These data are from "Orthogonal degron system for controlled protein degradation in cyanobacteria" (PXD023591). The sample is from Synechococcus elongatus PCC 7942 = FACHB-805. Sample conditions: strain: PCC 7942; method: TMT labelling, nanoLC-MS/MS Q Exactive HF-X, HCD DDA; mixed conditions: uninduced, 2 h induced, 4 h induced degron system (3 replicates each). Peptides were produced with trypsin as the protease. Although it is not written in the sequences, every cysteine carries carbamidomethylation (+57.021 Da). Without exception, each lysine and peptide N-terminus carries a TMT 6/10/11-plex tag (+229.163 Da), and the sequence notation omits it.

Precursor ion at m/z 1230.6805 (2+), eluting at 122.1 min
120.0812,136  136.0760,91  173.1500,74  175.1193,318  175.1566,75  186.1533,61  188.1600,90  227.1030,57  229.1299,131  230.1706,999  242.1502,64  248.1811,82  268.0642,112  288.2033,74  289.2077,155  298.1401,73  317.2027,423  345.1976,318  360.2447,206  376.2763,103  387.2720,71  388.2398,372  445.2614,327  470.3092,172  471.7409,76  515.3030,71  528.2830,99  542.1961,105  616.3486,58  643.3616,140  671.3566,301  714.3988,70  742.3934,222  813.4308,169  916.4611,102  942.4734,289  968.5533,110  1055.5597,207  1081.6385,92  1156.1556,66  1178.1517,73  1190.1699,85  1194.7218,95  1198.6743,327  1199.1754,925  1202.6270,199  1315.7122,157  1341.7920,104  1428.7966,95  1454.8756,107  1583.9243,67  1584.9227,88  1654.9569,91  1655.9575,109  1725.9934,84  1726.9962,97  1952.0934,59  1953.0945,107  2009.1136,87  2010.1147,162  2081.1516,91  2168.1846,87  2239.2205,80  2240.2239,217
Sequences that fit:
1. SAGPEAAELFLIQQIEM[Oxidation]VLR (almost certain, 99%)
Modified residues: oxidation on M17
Calculated monoisotopic mass: 2459.3297 Da
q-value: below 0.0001
Source protein: Band 7 protein (SEA0026, Q54705)
Residues: 364-383
Species: Synechococcus elongatus
Neutral mass: 2459.346 Da
Peak assignments:
immonium F: 120.0812
y1: 175.1193
tag ion: 230.1706
y2: 288.2033
a1: 289.2077
PEA internal: 298.1401
b1: 317.2027
a2: 360.2447
y3: 387.2720
b2: 388.2398
b3: 445.2614
y4-CH4SO: 470.3092
a5: 643.3616
b5: 671.3566
a6: 714.3988
b6: 742.3934
b7: 813.4308
b8: 942.4734
y8-CH4SO: 968.5533
b9: 1055.5597
y9-CH4SO: 1081.6385
y10-CH4SO: 1194.7218
parent-CH4SO^2: 1198.6743
b10: 1202.6270
b11: 1315.7122
y11-CH4SO: 1341.7920
b12: 1428.7966
y12-CH4SO: 1454.8756
y13-CH4SO: 1583.9243
y13-CH4SO isotope: 1584.9227
y14-CH4SO: 1654.9569
y14-CH4SO isotope: 1655.9575
y15-CH4SO: 1725.9934
y15-CH4SO isotope: 1726.9962
y17-CH4SO: 1952.0934
y17-CH4SO isotope: 1953.0945
y18-CH4SO: 2009.1136
y18-CH4SO isotope: 2010.1147